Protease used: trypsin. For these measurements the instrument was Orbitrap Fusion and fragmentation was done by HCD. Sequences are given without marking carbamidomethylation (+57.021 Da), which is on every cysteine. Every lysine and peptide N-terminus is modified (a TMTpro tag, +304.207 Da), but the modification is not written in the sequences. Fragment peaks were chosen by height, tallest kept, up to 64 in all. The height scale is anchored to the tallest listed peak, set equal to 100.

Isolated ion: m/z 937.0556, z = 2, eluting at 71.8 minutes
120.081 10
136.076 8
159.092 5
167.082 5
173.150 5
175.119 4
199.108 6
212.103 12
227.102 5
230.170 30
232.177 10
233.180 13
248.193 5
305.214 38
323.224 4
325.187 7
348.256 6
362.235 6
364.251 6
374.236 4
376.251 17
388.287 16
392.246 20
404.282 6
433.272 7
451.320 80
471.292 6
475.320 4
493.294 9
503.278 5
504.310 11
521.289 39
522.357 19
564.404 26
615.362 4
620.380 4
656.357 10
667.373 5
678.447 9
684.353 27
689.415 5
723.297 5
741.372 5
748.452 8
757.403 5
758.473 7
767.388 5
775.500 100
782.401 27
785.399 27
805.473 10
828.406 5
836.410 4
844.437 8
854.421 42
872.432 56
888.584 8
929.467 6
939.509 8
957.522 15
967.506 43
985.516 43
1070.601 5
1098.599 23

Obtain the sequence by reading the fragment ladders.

Precursor: m/z 937.0556; charge: 2+; neutral mass: 1872.097 Da.

y series from the C-terminal end, starting value H2O + H+ (19.018):
y1 451.320: +432.302 = K(+304.21)
y2 564.404: +113.084 = L/I
y3 678.447: +114.043 = N
y4 775.500: +97.053 = P
y5 888.584: +113.084 = L/I
Gap between the last y ion and the whole peptide (MH+): 984.52 = a stretch that the mass alone does not identify

The b ions, taken from the N-terminus, build up from a proton (1.007):
b1 392.246: +391.239 = S with the terminal +304.21
b2 521.289: +129.043 = E
b3 684.353: +163.064 = Y
b4 785.399: +101.046 = T
b5 872.432: +87.033 = S
b6 985.516: +113.084 = L/I
b7 1098.599: +113.083 = L/I

The matching peptide is SEYTSLIPNLK; 1872.085 Da is its calculated mass. These steps cannot tell L from I.

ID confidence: probable
Fragment ions:
| m/z | ion |
|---|---|
| 775.500 | y4 |
| 451.320 | y1 |
| 872.432 | b5 |
| 985.516 | b6 |
| 967.506 | b6-18 |
| 854.421 | b5-18 |
| 521.289 | b2 |
| 305.214 | tag ion |
| 684.353 | b3 |
| 785.399 | b4 |
| 564.404 | y2 |
| 1098.599 | b7 |
| 392.246 | b1 |
| 957.522 | a6 |
| 212.103 | int(PN) |
| 656.357 | a3 |
| 493.294 | a2 |
| 678.447 | y3 |
| 844.437 | a5 |
| 136.076 | immonium Y |
| 888.584 | y5 |
| 758.473 | y4-17 |
| 325.187 | int(IPN) |
| 364.251 | a1 |
| 767.388 | b4-18 |
| 757.403 | a4 |
| 1070.601 | a7 |
| 503.278 | b2-18 |